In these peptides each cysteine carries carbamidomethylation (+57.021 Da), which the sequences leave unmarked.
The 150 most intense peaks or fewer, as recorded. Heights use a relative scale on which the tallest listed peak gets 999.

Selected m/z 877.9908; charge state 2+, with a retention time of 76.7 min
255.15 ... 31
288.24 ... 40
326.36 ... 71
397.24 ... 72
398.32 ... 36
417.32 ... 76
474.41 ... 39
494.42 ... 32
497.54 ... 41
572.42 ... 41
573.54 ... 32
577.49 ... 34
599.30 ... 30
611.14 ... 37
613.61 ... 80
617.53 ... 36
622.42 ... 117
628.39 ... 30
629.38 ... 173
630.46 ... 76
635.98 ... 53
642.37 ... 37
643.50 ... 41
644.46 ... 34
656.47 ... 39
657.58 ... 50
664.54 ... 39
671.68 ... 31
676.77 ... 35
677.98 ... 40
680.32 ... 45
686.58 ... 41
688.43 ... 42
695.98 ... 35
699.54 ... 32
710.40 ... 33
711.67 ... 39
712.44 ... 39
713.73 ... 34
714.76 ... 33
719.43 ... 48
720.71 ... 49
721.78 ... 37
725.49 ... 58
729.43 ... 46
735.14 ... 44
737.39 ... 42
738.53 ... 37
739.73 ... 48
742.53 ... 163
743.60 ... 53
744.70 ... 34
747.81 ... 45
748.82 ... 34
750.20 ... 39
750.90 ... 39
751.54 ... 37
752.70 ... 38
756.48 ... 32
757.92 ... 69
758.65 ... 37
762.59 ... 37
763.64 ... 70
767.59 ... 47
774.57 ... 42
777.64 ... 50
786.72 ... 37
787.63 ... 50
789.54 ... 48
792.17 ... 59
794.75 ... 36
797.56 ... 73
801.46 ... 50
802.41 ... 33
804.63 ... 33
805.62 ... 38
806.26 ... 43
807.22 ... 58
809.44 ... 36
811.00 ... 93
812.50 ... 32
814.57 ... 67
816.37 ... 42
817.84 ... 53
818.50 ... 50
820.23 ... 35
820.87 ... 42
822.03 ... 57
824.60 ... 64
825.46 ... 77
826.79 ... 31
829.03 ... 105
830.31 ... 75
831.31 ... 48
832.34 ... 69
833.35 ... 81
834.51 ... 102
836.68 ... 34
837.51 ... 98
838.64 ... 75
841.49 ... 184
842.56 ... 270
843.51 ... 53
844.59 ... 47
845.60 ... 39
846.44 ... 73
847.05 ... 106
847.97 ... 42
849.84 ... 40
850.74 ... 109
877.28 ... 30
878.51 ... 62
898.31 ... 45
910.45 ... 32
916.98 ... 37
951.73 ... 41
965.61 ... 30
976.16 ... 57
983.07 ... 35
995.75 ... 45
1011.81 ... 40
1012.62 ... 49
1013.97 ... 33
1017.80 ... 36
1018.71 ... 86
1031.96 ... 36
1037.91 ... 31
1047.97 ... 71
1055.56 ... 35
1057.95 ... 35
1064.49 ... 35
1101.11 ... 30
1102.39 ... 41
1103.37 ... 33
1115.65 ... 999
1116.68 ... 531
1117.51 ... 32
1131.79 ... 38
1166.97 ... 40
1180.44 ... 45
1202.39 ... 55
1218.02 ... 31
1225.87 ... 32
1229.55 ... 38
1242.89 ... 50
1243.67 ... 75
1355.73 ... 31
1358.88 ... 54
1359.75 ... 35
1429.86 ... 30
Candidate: [+27.9949]-ILAADKPYILPDELR
How sure: 0.90
Mods: formylation on the N-terminus
Chemical formula: C81H131N19O24
Theoretical neutral mass: 1753.9614 Da
Share of listed intensity explained: 30%
Backbone bonds with an ion: 9 of 14
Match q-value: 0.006
Measured neutral mass: 1753.967 Da
Peak identities:
- 1115.65: y9
- 1116.68: y9+i
- 629.38: y5
- 742.53: y6
- 622.42: b6-H2O
- 837.51: y7-H2O
- 1018.71: y8
- 417.32: y3
- 630.46: y5+i
- 397.24: b4
- 1358.88: y11
- 743.60: y6+i
- 719.43: b7-H2O
- 737.39: b7
- 288.24: y2
- 1359.75: y11+i
- 255.15: b2
- 1429.86: y12

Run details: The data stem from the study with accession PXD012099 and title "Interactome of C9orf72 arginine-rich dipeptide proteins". The sample comes from Drosophila melanogaster. Conditions of this sample: material: brain (adult neurons); genotype: elavGS-driven polyPR (90-100 repeats) with GSTAP tag; treatment: bait: polyPR; extract: tandem affinity purification (GSTAP). The digest was prepared with trypsin. The mass spectrometer used was LTQ Orbitrap Velos, with CID as the fragmentation method. MS2 resolution: low (0.5 m/z tolerance).